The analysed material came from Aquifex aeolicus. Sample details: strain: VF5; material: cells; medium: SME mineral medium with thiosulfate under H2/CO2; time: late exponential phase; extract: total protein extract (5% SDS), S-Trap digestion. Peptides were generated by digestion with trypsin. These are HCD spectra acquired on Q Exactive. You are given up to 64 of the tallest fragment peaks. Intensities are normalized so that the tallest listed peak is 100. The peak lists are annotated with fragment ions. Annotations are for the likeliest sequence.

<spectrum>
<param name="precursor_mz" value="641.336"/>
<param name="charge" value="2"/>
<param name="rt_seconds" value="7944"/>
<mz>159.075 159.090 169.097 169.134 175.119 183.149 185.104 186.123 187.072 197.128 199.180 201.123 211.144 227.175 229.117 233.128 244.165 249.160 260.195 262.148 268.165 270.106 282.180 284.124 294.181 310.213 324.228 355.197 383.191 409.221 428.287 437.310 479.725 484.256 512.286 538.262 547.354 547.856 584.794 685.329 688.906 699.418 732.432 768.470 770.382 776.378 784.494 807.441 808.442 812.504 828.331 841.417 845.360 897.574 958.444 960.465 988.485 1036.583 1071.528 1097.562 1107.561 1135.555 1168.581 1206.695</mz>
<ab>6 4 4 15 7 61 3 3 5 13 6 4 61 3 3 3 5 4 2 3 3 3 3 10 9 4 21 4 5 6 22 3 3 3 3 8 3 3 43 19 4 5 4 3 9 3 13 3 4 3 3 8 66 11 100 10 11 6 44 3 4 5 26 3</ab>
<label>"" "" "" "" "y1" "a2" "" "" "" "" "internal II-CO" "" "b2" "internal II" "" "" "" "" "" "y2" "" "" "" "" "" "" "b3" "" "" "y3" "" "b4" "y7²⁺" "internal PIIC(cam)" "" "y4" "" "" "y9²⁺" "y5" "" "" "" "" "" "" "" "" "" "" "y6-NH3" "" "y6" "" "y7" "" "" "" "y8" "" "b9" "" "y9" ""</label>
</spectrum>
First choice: IPIIC(cam)FEFSR (99%)
Calculated mass: 1280.6587 Da | Intensity explained: 66% | Cleavages seen: 9 of 9 | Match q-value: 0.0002 | Species: Aquifex aeolicus